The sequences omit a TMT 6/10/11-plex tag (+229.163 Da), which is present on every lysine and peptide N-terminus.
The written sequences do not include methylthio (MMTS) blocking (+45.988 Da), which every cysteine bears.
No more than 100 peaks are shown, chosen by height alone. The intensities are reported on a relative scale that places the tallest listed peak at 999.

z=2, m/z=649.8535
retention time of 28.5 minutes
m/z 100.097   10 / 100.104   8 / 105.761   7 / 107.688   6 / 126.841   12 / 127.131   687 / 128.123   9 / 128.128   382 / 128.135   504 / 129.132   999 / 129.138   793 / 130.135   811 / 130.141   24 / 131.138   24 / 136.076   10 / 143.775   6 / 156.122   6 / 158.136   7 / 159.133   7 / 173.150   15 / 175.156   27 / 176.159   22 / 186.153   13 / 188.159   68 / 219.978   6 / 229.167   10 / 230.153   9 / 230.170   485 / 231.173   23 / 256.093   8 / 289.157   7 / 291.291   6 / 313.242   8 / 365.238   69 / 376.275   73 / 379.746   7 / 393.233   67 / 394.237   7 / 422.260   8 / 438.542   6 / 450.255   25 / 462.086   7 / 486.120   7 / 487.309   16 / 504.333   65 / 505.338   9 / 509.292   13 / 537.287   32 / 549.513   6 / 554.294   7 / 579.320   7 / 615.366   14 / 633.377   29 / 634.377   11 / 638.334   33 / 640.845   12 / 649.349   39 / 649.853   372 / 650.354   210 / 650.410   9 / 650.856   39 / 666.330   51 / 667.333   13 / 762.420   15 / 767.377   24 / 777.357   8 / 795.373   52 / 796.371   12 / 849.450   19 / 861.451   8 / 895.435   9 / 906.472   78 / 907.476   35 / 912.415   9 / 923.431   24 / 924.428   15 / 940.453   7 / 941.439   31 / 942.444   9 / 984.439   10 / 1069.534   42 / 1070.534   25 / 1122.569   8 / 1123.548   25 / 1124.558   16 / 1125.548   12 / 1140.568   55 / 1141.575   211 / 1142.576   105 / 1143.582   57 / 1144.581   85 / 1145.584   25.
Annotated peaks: 127.131 is reporter | 128.123 is reporter | 128.128 is reporter | 128.135 is reporter | 129.132 is reporter | 129.138 is reporter | 130.135 is reporter | 130.141 is reporter | 131.138 is reporter | 136.076 is Y immonium | 230.170 is cleaved tag | 231.173 is cleaved tag M+1 | 365.238 is a1 | 376.275 is y1 | 393.233 is b1 | 394.237 is b1 M+1 | 422.260 is a2 | 450.255 is b2 | 487.309 is y2-NH3 | 504.333 is y2 | 505.338 is y2 M+1 | 509.292 is a3 | 537.287 is b3 | 615.366 is y3-H2O | 633.377 is y3 | 634.377 is y3 M+1 | 638.334 is a4 | 640.845 is precursor-H2O 2+ | 649.853 is precursor 2+ | 650.354 is precursor 2+ M+1 | 650.856 is precursor 2+ M+2 | 666.330 is b4 | 667.333 is b4 M+1 | 762.420 is y4 | 767.377 is a5 | 777.357 is b5-H2O | 795.373 is b5 | 796.371 is b5 M+1 | 849.450 is y5 | 895.435 is a6 | 906.472 is y6 | 907.476 is y6 M+1 | 923.431 is b6 | 924.428 is b6 M+1
Proposed peptide: YGSEEQK
ID confidence: secure, 99%
Mods: only the fixed ones | Molecular formula: C51[13C]8H93N11[15N]2O19 | Precursor error: +0.4 ppm | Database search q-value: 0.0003

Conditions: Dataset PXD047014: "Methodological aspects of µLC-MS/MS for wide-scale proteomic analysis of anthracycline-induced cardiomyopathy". Origin (species): Oryctolagus cuniculus. The study tests whether microflow LC-MS/MS can replace nanoflow LC-MS/MS for deep TMT-based proteomics, applied to rabbit left ventricular myocardium from severe daunorubicin-induced cardiomyopathy. Three daunorubicin-treated and three saline control rabbits were TMT-labelled, pooled, and analysed after 1D or 2D (high-pH fractionation) separation. The peptides result from digestion with trypsin. The mass spectrometer used was Q Exactive, with HCD as the fragmentation method.